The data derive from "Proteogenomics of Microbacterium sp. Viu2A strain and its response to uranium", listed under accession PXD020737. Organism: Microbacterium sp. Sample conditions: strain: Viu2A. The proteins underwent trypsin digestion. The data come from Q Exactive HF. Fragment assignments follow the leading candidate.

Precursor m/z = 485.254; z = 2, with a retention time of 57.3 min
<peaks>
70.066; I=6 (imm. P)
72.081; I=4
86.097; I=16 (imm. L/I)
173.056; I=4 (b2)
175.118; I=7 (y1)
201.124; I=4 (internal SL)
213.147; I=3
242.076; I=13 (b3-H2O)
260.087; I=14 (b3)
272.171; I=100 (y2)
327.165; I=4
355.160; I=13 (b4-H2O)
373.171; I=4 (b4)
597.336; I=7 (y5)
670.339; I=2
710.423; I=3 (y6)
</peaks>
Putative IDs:
  DGSLLPDPR | 99%
Mods: none
From protein: Ribose-5-phosphate isomerase (NMQ05_09360, A0ACD4B1J0)
Protein positions: 152-160
Residues the ladder does not order: D1-G2, L5-D7